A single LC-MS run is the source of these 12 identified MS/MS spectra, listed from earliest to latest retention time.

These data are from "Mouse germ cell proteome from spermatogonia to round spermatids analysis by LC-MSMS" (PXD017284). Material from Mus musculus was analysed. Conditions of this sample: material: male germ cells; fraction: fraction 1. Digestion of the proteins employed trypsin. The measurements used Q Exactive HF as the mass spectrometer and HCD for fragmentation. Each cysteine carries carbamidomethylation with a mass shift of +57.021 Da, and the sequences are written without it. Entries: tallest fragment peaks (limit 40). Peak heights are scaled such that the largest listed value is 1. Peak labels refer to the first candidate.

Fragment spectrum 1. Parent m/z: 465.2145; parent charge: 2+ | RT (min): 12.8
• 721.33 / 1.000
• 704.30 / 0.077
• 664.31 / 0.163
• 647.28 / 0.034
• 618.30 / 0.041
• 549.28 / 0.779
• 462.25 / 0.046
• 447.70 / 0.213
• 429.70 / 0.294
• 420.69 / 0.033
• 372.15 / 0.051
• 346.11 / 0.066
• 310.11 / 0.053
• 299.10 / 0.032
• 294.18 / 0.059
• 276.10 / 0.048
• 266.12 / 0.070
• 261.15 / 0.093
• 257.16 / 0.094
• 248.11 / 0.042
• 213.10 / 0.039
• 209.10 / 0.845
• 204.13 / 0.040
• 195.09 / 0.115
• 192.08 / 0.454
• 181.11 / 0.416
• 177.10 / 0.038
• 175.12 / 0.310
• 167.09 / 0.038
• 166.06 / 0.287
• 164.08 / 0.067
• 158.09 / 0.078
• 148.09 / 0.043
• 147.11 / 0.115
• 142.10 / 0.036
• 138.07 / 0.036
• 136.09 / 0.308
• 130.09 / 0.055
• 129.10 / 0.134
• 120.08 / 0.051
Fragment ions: 175.12 = y1 +R | 721.33 = y6 | 429.70 = y7++ +H | 209.10 = b2 +AH | 158.09 = y1-NH3 | 704.30 = y6-NH3 | 420.69 = y7-H2O++ | 181.11 = a2
Candidate peptides: {"AHACLSDR": "fairly high"}
Chemical formula: C36H60N14O13S
Theoretical neutral mass: 928.4185 Da
Share of listed intensity explained: 45%
Protein: L-amino-acid oxidase (Il4i1, O09046)
Location: 248-255

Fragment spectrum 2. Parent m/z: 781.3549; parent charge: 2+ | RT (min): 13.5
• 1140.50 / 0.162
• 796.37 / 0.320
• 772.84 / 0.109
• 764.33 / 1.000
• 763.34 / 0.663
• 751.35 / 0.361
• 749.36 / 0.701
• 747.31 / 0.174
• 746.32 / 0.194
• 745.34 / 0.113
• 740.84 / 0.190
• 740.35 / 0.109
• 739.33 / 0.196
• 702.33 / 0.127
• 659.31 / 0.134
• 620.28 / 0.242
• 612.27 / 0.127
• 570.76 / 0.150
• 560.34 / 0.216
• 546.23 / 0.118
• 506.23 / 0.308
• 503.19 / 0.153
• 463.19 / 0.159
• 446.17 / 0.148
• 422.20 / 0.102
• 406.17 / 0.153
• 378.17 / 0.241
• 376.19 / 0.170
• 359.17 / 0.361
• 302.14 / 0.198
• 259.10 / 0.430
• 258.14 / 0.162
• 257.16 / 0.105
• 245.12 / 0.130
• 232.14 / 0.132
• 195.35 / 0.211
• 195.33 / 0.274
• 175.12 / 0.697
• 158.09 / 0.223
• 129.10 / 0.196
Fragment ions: 422.20 = y3 +M[Oxidation]QK | 546.23 = b4 | 659.31 = b5 +L | 796.37 = b6 +H | 506.23 = b8++ +SQ | 1140.50 = b9 +E | 570.76 = b9++ | 129.10 = y1-H2O | 257.16 = y2-H2O | 258.14 = y2-NH3 | 702.33 = y6-CH4SO | 749.36 = precursor-CH4SO++ | 772.84 = precursor-NH3++
Candidate peptides: {"RMEELHSQEM[Oxidation]QK": "fairly high"}
Chemical formula: C62H104N20O23S2
Theoretical neutral mass: 1560.7025 Da
Share of listed intensity explained: 27%
Protein: Splicing factor, proline- and glutamine-rich (Sfpq, Q8VIJ6)
Location: 540-551

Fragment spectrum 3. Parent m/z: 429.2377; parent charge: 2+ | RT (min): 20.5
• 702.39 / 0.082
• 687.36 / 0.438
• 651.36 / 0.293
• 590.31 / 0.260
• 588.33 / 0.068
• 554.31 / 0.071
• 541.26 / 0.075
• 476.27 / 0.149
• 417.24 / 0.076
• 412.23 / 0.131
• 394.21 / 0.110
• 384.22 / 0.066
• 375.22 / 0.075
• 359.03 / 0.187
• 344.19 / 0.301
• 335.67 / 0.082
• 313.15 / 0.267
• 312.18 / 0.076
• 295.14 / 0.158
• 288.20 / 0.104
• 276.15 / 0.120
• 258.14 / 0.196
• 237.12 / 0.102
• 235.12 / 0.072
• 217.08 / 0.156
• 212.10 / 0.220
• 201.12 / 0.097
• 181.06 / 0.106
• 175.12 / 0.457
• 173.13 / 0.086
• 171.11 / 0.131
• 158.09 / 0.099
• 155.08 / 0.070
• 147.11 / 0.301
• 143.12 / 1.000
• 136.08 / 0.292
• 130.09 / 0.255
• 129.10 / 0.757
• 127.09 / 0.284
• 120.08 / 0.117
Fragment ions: 147.11 = y1 +K | 276.15 = y2 +E | 375.22 = y3 +V | 476.27 = y4 +T | 590.31 = y5 +N | 687.36 = y6 +P | 344.19 = y6++ | 171.11 = b2 +GI | 129.10 = y1-H2O | 130.09 = y1-NH3 | 258.14 = y2-H2O | 335.67 = y6-NH3++ | 143.12 = a2 | 173.13 = internal-TV-CO | 201.12 = internal-TV | 212.10 = internal-PN | 295.14 = internal-PNT-H2O | 313.15 = internal-PNT | 541.26 = internal-PNTVE
Candidate peptides: {"GIPNTVEK": "high"}
Chemical formula: C37H64N10O13
Theoretical neutral mass: 856.4654 Da
Share of listed intensity explained: 62%
Protein: Fanconi anemia group I protein homolog (Fanci, Q8K368)
Location: 1190-1197

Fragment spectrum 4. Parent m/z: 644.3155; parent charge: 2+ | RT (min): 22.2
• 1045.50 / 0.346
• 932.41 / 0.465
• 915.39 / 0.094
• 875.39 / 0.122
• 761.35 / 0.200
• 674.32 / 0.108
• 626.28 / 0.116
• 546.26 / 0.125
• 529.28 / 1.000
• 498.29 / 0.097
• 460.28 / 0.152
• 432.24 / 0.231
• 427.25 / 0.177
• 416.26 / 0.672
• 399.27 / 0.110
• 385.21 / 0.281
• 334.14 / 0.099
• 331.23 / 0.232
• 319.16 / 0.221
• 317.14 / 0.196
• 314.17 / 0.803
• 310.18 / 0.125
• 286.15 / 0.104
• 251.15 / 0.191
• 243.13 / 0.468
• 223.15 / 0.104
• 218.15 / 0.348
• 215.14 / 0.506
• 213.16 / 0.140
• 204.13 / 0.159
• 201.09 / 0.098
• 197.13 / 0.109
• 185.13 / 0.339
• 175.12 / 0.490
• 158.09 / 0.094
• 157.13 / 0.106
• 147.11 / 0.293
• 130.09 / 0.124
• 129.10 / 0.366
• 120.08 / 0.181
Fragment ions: 175.12 = y1 +R | 546.26 = y4 +QNE | 674.32 = y5 +Q | 761.35 = y6 +S | 875.39 = y7 +N | 932.41 = y8 +G | 1045.50 = y9 +L | 243.13 = b2 +LE | 158.09 = y1-NH3 | 286.15 = y2-H2O | 915.39 = y8-NH3 | 215.14 = a2
Candidate peptides: {"LELGNSQQNER": "high"}
Chemical formula: C51H86N18O21
Theoretical neutral mass: 1286.6215 Da
Share of listed intensity explained: 31%
Protein: A-kinase anchor protein 9 (Akap9, Q70FJ1)
Location: 357-367

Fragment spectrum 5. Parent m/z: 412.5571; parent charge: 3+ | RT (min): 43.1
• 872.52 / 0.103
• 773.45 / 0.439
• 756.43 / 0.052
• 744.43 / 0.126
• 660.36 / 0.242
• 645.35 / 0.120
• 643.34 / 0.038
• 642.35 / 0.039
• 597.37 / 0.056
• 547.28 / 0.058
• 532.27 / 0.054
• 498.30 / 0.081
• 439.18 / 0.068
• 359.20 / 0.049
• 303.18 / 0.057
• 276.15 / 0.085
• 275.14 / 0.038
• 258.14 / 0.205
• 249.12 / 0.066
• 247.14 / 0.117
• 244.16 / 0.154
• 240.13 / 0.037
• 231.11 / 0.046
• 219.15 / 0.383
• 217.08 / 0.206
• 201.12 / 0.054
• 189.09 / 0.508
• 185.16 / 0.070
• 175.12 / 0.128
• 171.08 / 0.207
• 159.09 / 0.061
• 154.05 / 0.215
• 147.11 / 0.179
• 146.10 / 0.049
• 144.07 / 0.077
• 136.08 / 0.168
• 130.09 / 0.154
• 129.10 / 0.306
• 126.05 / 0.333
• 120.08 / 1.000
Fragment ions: 147.11 = y1 +K | 276.15 = y2 +E | 547.28 = y4 +RD | 660.36 = y5 +L | 773.45 = y6 +I | 872.52 = y7 +V | 217.08 = b2 +SE | 129.10 = y1-H2O | 130.09 = y1-NH3 | 258.14 = y2-H2O | 642.35 = y5-H2O | 643.34 = y5-NH3 | 756.43 = y6-NH3 | 189.09 = a2 | 219.15 = internal-FV-CO | 247.14 = internal-FV | 498.30 = internal-ILRD | 120.08 = imm. F
Candidate peptides: {"SEFVILRDEK": "high"}
Chemical formula: C55H90N14O18
Theoretical neutral mass: 1234.6558 Da
Share of listed intensity explained: 65%
Protein: Tyrosine--tRNA ligase, cytoplasmic (Yars1, Q91WQ3)
Location: 273-282

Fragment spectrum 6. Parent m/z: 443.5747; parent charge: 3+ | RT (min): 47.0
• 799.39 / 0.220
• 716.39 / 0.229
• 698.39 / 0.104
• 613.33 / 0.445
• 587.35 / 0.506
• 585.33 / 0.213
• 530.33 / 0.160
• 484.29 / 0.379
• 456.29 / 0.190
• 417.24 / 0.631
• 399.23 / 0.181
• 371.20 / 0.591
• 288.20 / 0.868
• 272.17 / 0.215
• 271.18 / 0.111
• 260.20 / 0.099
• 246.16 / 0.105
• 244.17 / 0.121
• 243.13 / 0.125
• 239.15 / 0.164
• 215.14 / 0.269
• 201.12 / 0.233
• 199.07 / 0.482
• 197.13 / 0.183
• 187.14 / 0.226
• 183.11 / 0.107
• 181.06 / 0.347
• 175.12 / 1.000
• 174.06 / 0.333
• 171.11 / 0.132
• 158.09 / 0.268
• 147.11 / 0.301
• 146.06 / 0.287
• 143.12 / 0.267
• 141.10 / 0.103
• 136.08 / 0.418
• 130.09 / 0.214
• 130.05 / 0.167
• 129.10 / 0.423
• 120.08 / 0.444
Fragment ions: 175.12 = y1 +R | 288.20 = y2 +L | 417.24 = y3 +E | 530.33 = y4 +L | 587.35 = y5 +G | 716.39 = y6 +E | 371.20 = b3 +VRD | 484.29 = b4 +L | 613.33 = b5 +E | 799.39 = b7 +EG | 158.09 = y1-NH3 | 271.18 = y2-NH3 | 399.23 = y3-H2O | 698.39 = y6-H2O | 239.15 = b2-NH3 | 120.08 = b2-NH3++ | 456.29 = a4 | 585.33 = a5 | 143.12 = internal-GL-CO | 171.11 = internal-GL | 215.14 = internal-LE-CO | 243.13 = internal-LE
Candidate peptides: {"VRDLEEGLELR": "high"}
Chemical formula: C56H97N17O20
Theoretical neutral mass: 1327.7096 Da
Share of listed intensity explained: 63%
Protein: Peroxisomal ATPase PEX6 (Pex6, Q99LC9)
Location: 931-941

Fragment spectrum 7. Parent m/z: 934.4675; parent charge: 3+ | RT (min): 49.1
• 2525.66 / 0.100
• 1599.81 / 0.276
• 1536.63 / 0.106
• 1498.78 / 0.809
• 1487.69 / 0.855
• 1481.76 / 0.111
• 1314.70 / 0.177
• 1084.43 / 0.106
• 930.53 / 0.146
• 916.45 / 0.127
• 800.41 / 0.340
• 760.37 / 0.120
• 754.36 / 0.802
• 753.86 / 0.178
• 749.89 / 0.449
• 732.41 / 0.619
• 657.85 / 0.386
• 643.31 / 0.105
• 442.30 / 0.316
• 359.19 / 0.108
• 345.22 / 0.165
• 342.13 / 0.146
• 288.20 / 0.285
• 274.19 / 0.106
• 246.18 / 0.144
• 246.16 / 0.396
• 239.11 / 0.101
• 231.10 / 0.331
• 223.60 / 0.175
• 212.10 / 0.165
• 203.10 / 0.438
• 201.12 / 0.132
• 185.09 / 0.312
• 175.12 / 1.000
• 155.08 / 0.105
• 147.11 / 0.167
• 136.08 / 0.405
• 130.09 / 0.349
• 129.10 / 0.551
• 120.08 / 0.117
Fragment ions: 147.11 = y1 +K | 246.18 = y2 +V | 442.30 = y4 +PV | 930.53 = y9 | 1314.70 = y13 | 657.85 = y13++ | 1498.78 = y15 +PS | 749.89 = y15++ | 1599.81 = y16 +T | 800.41 = y16++ | 231.10 = b2 +TE | 1487.69 = b16 | 129.10 = y1-H2O | 130.09 = y1-NH3 | 1481.76 = y15-NH3 | 342.13 = b3-H2O | 203.10 = a2 | 185.09 = internal-PS | 201.12 = internal-SL | 359.19 = internal-SSLA
Candidate peptides: {"TEEGAASVSSLAVTPSPATDSSDKAPVVK": "fairly high"}
Chemical formula: C118H197N31O47
Theoretical neutral mass: 2800.3978 Da
Share of listed intensity explained: 55%

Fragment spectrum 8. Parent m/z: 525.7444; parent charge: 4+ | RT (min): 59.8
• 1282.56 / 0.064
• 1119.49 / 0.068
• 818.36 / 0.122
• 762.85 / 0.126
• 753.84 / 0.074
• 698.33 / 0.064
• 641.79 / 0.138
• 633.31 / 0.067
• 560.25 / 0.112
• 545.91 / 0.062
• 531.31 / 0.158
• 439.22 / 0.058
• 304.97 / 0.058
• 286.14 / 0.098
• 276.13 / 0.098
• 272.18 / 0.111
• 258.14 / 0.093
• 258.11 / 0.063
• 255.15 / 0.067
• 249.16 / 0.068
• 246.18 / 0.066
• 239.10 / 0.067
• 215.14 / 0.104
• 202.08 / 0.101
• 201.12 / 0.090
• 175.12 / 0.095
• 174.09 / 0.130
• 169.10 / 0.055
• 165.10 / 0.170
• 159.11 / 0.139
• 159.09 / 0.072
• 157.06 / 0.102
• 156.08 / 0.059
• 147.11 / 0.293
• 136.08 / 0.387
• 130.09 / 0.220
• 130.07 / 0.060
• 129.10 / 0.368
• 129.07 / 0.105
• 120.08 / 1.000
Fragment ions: 147.11 = y1 +K | 439.22 = y3 +YE | 1119.49 = y8 | 560.25 = y8++ | 1282.56 = y9 +Y | 641.79 = y9++ | 698.33 = y10++ +I | 762.85 = y11++ +E | 202.08 = b2 +NS | 129.10 = y1-H2O | 130.09 = y1-NH3 | 258.14 = y2-H2O | 130.07 = y2-NH3++ | 753.84 = y11-H2O++ | 818.36 = y12-NH3++ | 174.09 = a2 | 258.11 = internal-QE | 120.08 = imm. F | 136.08 = imm. Y
Candidate peptides: {"NSVFQEIYHEREEYEK": "fairly high"}
Chemical formula: C93H134N24O32
Theoretical neutral mass: 2098.9596 Da
Share of listed intensity explained: 65%
Protein: Serine/threonine-protein kinase 31 (Stk31, Q99MW1)
Location: 677-692

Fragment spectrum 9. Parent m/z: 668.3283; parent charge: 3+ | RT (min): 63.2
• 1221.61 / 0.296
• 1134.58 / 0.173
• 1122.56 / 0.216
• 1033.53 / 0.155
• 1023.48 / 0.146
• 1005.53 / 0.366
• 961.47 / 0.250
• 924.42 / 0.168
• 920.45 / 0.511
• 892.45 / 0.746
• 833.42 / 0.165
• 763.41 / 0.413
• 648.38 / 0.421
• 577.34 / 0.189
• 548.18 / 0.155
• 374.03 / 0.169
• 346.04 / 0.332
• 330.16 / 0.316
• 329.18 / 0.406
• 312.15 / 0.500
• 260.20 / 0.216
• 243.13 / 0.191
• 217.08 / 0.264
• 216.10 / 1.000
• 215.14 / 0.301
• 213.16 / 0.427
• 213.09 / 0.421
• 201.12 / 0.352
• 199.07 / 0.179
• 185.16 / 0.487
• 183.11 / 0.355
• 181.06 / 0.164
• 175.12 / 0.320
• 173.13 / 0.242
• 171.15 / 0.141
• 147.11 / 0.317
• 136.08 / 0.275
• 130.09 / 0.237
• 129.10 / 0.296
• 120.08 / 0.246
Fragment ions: 147.11 = y1 +K | 260.20 = y2 +I | 833.42 = y7 | 920.45 = y8 +S | 1033.53 = y9 +I | 216.10 = b2 +SQ | 329.18 = b3 +I | 129.10 = y1-H2O | 130.09 = y1-NH3 | 199.07 = b2-NH3 | 312.15 = b3-NH3 | 330.16 = internal-TDI
Candidate peptides: {"SQILSDNPDISDETDIIK": "fairly high"}
Chemical formula: C84H139N21O35
Theoretical neutral mass: 2001.9742 Da
Share of listed intensity explained: 34%
Protein: WD repeat and HMG-box DNA-binding protein 1 (Wdhd1, P59328)
Location: 1020-1037

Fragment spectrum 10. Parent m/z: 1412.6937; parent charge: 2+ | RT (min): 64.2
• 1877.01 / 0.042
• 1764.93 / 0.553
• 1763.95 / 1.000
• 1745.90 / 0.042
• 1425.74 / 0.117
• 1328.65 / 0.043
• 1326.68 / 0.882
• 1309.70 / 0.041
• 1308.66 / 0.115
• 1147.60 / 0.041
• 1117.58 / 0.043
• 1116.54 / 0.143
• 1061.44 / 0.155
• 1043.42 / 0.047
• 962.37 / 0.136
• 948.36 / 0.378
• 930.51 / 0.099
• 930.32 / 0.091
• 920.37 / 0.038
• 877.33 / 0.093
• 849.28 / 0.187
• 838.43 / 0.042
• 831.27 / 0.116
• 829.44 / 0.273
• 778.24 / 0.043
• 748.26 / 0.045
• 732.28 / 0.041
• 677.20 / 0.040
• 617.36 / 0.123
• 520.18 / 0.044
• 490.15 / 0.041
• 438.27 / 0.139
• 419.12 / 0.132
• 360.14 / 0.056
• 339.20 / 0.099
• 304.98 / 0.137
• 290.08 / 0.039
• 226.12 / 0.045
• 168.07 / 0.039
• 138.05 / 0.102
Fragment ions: 617.36 = y5 | 829.44 = y7 +PD | 930.51 = y8 +T | 1116.54 = y10 +GE | 1326.68 = y12 +PI | 1425.74 = y13 +V | 1763.95 = y16 +PQL | 1877.01 = y17 +I | 748.26 = b6 | 877.33 = b7 +E | 948.36 = b8 +A | 1061.44 = b9 +I | 1308.66 = y12-H2O | 1745.90 = y16-H2O | 1043.42 = b9-H2O | 226.12 = internal-PQ | 290.08 = internal-EC | 339.20 = internal-IPQ | 360.14 = internal-TEE | 419.12 = internal-EEC | 438.27 = internal-PQLV | 490.15 = internal-CEEA
Candidate peptides: {"VTEECEEAIPQLVPIGETPDKENVK": "fairly high"}
Chemical formula: C121H198N30O45S
Theoretical neutral mass: 2823.3848 Da
Share of listed intensity explained: 70%
Protein: Ribosomal L1 domain-containing protein 1 (Rsl1d1, Q8BVY0)
Location: 343-367

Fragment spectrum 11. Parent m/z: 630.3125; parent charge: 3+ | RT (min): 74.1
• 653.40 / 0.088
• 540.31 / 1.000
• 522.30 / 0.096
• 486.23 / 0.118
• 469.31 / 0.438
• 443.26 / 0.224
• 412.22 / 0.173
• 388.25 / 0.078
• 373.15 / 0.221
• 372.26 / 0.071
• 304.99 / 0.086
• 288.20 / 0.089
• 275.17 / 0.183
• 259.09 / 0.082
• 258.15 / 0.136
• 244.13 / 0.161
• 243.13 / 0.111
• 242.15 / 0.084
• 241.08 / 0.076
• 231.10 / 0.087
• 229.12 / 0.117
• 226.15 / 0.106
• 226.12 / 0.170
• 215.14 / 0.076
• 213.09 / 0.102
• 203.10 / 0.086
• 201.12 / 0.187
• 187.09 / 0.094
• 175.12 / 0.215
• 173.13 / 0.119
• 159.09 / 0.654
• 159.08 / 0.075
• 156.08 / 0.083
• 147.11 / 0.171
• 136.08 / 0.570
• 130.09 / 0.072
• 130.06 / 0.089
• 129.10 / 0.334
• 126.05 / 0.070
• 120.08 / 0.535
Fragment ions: 147.11 = y1 +K | 275.17 = y3 +GA | 443.26 = y5 +PA | 540.31 = y6 +P | 653.40 = y7 +I | 373.15 = b3 +DAW | 486.23 = b4 +L | 129.10 = y1-H2O | 130.09 = y1-NH3 | 201.12 = y2-NH3 | 258.15 = y3-NH3 | 159.08 = a2 | 203.10 = internal-TE-CO | 213.09 = internal-TE-H2O | 226.12 = internal-PAG | 231.10 = internal-TE | 241.08 = internal-EE-H2O | 259.09 = internal-EE | 136.08 = imm. Y | 159.09 = imm. W
Candidate peptides: {"DAWLVTEEEYIPPAGAK": "fairly high"}
Chemical formula: C87H129N19O28
Theoretical neutral mass: 1887.9254 Da
Share of listed intensity explained: 62%
Protein: Proteasome adapter and scaffold protein ECM29 (Ecpas, Q6PDI5)
Location: 913-929

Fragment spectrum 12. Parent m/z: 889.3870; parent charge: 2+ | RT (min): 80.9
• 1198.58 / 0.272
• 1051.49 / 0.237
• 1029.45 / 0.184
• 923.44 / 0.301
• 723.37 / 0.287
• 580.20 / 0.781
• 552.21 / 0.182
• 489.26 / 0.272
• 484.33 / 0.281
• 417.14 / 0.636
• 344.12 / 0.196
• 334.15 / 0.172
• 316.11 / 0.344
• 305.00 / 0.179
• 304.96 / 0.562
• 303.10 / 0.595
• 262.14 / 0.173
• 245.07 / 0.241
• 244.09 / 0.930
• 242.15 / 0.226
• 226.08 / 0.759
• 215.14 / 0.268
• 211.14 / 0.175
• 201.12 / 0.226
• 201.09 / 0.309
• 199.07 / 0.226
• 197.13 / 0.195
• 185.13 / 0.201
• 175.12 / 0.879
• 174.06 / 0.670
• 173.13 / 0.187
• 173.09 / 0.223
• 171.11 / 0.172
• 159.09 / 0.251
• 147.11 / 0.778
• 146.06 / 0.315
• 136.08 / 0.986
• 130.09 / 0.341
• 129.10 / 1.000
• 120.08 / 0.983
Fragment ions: 147.11 = y1 +K | 262.14 = y2 +D | 489.26 = y4 +NL | 723.37 = y6 +AY | 923.44 = y8 +AE | 1051.49 = y9 +Q | 1198.58 = y10 +F | 174.06 = b1 +[Acetyl]-M | 303.10 = b2 +E | 417.14 = b3 +N | 580.20 = b4 +Y | 129.10 = y1-H2O | 130.09 = y1-NH3 | 146.06 = a1 | 552.21 = a4 | 173.09 = internal-AE-CO | 201.09 = internal-AE | 226.08 = internal-EN-H2O | 244.09 = internal-EN | 120.08 = imm. F | 136.08 = imm. Y
Candidate peptides: {"[Acetyl]-MENYFQAEAYNLDK": "high"}
Chemical formula: C79H112N18O27S
Theoretical neutral mass: 1776.7665 Da
Share of listed intensity explained: 68%
Protein: Zinc finger FYVE domain-containing protein (Zfyve9, A2A8R0)
Location: 1-14